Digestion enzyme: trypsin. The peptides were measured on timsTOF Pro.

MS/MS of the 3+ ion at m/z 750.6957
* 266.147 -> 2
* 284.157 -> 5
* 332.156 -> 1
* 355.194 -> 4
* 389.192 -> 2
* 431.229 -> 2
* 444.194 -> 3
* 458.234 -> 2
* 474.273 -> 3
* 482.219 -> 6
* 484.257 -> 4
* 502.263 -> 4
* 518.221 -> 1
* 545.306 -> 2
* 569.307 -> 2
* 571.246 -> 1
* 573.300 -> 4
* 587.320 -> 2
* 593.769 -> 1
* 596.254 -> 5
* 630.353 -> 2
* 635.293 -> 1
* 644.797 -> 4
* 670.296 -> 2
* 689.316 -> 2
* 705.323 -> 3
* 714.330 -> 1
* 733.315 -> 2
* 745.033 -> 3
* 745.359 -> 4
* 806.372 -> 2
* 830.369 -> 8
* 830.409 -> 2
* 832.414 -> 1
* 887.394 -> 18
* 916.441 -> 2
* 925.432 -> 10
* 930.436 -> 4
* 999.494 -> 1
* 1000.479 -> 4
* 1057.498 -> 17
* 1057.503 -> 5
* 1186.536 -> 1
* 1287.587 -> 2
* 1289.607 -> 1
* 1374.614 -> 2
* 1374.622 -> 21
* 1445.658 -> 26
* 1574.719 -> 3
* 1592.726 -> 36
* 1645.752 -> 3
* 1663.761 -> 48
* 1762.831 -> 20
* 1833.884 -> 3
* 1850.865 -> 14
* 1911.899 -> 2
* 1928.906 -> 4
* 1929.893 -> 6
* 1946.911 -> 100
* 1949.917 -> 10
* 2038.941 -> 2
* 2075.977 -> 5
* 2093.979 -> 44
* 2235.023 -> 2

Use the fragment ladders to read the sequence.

Precursor neutral mass is 2249.065 Da (m/z 750.6957, charge state 3+).

y-ion series, C-terminus onward, starting at 19.018 (water plus a proton):
y ion 482.219: +463.201 = a gap of unknown composition
y ion 596.254: +114.035 = N
y ion 733.315: +137.061 = H
y ion 830.369: +97.054 = P
y ion 887.394: +57.025 = G
y ion 1000.479: +113.085 = L/I
y ion 1057.498: +57.019 = G
y ion 1186.536: +129.038 = E
y ion 1287.587: +101.051 = T
y ion 1374.622: +87.035 = S
y ion 1445.658: +71.036 = A
y ion 1592.726: +147.068 = F
y ion 1663.761: +71.035 = A
y ion 1762.831: +99.070 = V
y ion 1946.911: +184.080 = a gap, perhaps P + S
y ion 2093.979: +147.068 = F
Subtract the last y ion from the whole peptide (MH+): 156.09 = a gap, perhaps R, or G + V

b series | from N-terminus | start H+ (1.007):
b ion 587.320: +586.313 = a gap of unknown composition
b ion 2075.977: +1488.657 = a gap of unknown composition
From the final b ion to the full peptide (MH+, water subtracted): 156.08 = R

From b 2075.977, y 482.219 and the neutral mass: 307.12 = a gap, perhaps C(+57.02) + F

These singly charged ions give only part of the sequence: [gap 156.09]F[gap 184.080]VAFASTEGLGPHN[gap 307.12]R. Each L may be isoleucine.

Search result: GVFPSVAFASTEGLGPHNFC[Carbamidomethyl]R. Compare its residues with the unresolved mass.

156.09 Da is GV, whose residues add up to 156.090.
184.080 Da is PS, whose residues add up to 184.085.
307.12 Da is FC[Carbamidomethyl], whose residues add up to 307.099.
Its calculated mass is 2249.069 Da, and the precursor gives 2249.065.

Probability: 0.99
Fragment matches:
y3 +FC[Carbamidomethyl]R	482.219
y4 +N	596.254
y5 +H	733.315
y6 +P	830.369
y7 +G	887.394
y7++	444.194
y8 +L	1000.479
y9 +G	1057.498
y10 +E	1186.536
y10++	593.769
y11 +T	1287.587
y12 +S	1374.622
y13 +A	1445.658
y14 +F	1592.726
y15 +A	1663.761
y16 +V	1762.831
y17++ +S	925.432
y18 +P	1946.911
y19 +F	2093.979
b6	587.320
b20	2075.977
y11-H2O++	635.293
y13-H2O++	714.330
y14-H2O	1574.719
y15-H2O	1645.752
y17-H2O++	916.441
y18-H2O	1928.906
y18-NH3	1929.893
b6-H2O	569.307
int. VFPS	431.229
int. PSVAF	502.263
int. PSVAFA	573.300